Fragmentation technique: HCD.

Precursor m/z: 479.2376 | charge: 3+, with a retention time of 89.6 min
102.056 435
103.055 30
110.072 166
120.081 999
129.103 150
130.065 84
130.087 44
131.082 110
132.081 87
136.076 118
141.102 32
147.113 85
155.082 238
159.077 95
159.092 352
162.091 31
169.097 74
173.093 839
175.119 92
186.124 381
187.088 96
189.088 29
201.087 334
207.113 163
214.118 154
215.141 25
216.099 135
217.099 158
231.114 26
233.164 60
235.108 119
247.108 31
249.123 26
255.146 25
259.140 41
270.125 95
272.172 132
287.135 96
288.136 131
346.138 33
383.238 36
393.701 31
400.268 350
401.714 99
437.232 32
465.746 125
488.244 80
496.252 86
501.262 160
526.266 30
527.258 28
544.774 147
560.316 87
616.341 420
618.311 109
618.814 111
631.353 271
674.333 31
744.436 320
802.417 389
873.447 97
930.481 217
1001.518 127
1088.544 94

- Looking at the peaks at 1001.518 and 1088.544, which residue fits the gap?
  The match is serine (S): gap 87.026, residue mass 87.032.

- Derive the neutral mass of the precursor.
  Applying (m/z − 1.00728) × 3 yields 1434.691 Da.

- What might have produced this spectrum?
  AEFSAGAWSEPRK
Confidence in the match: 99%

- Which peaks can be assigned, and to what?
  147.113 is y1; 400.268 is y3; 616.341 is y5; 802.417 is y6; 401.714 is y6++; 873.447 is y7; 437.232 is y7++; 930.481 is y8; 465.746 is y8++; 1001.518 is y9; 501.262 is y9++; 1088.544 is y10; 544.774 is y10++; 618.311 is y11++; 201.087 is b2; 129.103 is y1-H2O; 130.087 is y1-NH3; 383.238 is y3-NH3; 173.093 is a2; 131.082 is int. SA-CO; 159.077 is int. SA; 207.113 is int. FS-CO; 216.099 is int. SAG; 217.099 is int. FS-H2O; 235.108 is int. FS; 287.135 is int. SAGA; 102.056 is E immonium; 120.081 is F immonium; 159.092 is W immonium; 618.814 is y11++ isotope

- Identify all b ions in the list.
  b2.

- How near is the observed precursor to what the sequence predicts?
  Against the calculated m/z of 479.2370, the error is +1.2 ppm.

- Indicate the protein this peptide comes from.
  ADP-ribosylation factor-like protein 6-interacting protein 6 (ARL6IP6, Q8N6S5), residues 57 to 69.